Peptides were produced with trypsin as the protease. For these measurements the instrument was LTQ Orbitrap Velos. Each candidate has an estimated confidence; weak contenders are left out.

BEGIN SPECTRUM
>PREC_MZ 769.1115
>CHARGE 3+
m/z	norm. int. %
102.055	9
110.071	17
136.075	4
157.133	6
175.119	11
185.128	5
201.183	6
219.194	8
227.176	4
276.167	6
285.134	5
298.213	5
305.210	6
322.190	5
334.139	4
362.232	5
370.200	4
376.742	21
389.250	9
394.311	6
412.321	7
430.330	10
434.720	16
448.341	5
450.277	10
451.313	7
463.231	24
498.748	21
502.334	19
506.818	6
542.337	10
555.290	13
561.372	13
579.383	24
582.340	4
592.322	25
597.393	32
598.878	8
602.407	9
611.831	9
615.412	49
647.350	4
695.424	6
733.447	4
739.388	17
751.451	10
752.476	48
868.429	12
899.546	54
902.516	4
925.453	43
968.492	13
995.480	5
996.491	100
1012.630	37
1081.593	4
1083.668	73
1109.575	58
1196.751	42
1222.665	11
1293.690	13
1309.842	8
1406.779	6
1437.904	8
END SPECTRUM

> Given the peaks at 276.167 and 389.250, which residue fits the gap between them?
The observed gap, 113.083, agrees with the residue mass of leucine or isoleucine (L/I), 113.084.

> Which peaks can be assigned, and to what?
m/z 175.119: y1
m/z 276.167: y2
m/z 389.250: y3
m/z 502.334: y4
m/z 615.412: y5
m/z 752.476: y6
m/z 376.742: y6(2+)
m/z 899.546: y7
m/z 450.277: y7(2+)
m/z 1012.630: y8
m/z 506.818: y8(2+)
m/z 1083.668: y9
m/z 542.337: y9(2+)
m/z 1196.751: y10
m/z 598.878: y10(2+)
m/z 1309.842: y11
m/z 1437.904: y13
m/z 362.232: b1
m/z 592.322: b3
m/z 739.388: b4
m/z 868.429: b5
m/z 925.453: b6
m/z 996.491: b7
m/z 1109.575: b8
m/z 1222.665: b9
m/z 1293.690: b10
m/z 1406.779: b11
m/z 968.492: a7
m/z 157.133: int(AI-CO)
m/z 185.128: int(AI)
m/z 227.176: int(II)
m/z 285.134: int(FH)
m/z 298.213: int(AII)
m/z 334.139: int(FEG)
m/z 102.055: imm E
m/z 110.071: imm H
m/z 305.210: whole tag

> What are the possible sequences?
1. (itraq8)-GTEFEGAIIALFHLLITR (secure, 99%)

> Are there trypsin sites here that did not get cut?
No missed cleavages.

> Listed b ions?
b1, b3, b4, b5, b6, b7, b8, b9, b10 and b11.

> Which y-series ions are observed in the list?
y1, y2, y3, y4, y5, y6, y7, y8, y9, y10, y11 and y13.